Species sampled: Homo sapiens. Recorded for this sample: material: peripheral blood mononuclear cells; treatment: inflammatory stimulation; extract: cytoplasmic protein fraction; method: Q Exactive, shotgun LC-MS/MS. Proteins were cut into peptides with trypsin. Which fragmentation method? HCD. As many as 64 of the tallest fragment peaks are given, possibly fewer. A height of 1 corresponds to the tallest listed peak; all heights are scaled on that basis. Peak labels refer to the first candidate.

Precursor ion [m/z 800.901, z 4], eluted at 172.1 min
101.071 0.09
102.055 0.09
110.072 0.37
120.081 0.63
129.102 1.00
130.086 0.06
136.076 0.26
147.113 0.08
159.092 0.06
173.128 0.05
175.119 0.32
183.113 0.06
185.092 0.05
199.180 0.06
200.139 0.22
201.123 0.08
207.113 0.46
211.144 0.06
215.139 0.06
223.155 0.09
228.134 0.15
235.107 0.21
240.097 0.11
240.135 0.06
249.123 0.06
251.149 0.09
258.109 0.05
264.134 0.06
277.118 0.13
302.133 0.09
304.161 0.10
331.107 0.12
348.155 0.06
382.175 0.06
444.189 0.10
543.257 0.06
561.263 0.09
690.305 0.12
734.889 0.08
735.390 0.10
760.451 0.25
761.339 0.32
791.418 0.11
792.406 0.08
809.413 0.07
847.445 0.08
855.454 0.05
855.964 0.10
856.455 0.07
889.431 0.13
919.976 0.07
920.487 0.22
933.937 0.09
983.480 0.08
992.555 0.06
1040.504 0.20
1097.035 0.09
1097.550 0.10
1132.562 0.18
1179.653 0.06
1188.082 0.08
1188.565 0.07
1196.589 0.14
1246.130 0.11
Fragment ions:
| m/z | ion |
|---|---|
| 175.119 | y1 |
| 304.161 | y2 |
| 561.263 | y4 |
| 690.305 | y5 |
| 761.339 | y6 |
| 889.431 | y7 |
| 933.937 | y15^2+ |
| 983.480 | y16^2+ |
| 1040.504 | y17^2+ |
| 1097.035 | y18^2+ |
| 1132.562 | y19^2+ |
| 1196.589 | y20^2+ |
| 1246.130 | y21^2+ |
| 235.107 | b2 |
| 382.175 | b3 |
| 809.413 | b7 |
| 543.257 | y4-H2O |
| 1188.082 | y20-NH3^2+ |
| 791.418 | b7-H2O |
| 207.113 | a2 |
| 200.139 | int. AK |
| 228.134 | int. VQ |
| 240.097 | int. EQ-H2O |
| 249.123 | int. FE-CO |
| 258.109 | int. EQ |
| 277.118 | int. FE |
| 348.155 | int. FEA |
| 101.071 | imm. Q |
| 102.055 | imm. E |
| 120.081 | imm. F |
Peptide matches:
#1 SFFEAKVQAINVSSRFEEEIKAEQEER: 0.99
Mods: none
Molecular formula: C140H218N38O48
Protein: EF-hand domain-containing protein D2 (EFHD2, Q96C19)
Location: 192-218
Taxon: Homo sapiens